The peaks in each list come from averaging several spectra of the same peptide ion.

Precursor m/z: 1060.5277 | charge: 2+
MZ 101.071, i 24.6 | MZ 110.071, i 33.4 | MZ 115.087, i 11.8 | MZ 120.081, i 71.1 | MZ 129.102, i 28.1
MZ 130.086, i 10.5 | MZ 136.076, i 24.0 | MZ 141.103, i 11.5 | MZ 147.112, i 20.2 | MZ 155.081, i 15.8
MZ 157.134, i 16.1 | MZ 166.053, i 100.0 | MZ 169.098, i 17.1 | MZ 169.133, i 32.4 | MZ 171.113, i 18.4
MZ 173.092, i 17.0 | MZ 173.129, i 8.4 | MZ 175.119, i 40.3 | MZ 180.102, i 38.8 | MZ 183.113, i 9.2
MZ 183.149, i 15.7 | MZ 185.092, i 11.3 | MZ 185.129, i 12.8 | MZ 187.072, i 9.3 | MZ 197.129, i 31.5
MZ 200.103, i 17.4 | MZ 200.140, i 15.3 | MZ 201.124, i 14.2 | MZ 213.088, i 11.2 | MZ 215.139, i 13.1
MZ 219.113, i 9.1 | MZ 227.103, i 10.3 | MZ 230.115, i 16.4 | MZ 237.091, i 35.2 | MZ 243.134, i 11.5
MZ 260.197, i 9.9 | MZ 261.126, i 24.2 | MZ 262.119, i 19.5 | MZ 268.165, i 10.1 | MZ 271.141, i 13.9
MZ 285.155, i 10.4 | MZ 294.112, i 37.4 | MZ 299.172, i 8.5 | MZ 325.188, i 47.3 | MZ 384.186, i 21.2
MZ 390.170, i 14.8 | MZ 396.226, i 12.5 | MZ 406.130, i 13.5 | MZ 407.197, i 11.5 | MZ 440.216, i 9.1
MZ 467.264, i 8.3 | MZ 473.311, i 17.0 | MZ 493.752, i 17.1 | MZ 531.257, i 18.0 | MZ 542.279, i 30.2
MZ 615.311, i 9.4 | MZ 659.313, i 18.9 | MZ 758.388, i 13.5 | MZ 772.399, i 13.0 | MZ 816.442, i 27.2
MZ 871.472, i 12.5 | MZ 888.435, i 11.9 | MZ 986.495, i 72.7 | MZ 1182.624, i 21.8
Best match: VPGTQFQLDPVQAAFNIGAM(+15.99)
Match probability: 90%
Calculated mass: 2119.0408 Da
Matched intensity: 50%
From protein: 2-methylcitrate dehydratase (prpD, P77243)
Protein positions: 76-95
Residues whose order the peaks leave open: V1-P2, G3-Q7, P10-V11, Q12-N16
Assigned peaks: 101.071 = imm. Q; 120.081 = imm. F; 166.053 = y1; 169.133 = a2; 173.092 = y2-CH4SO; 197.129 = b2; 230.115 = y3-CH4SO; 237.091 = y2; 271.141 = QAA internal; 285.155 = NIG internal; 294.112 = y3; 299.172 = VQA internal; 325.188 = PVQ internal; 384.186 = PGTQ internal; 396.226 = PVQA internal; 407.197 = y4; 440.216 = DPVQ internal; 467.264 = PVQAA internal; 531.257 = PGTQF internal; 659.313 = PGTQFQ internal; 758.388 = b7; 871.472 = b8; 986.495 = b9; 1182.624 = b11

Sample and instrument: The material is from Escherichia coli. Fragment ions were generated by HCD.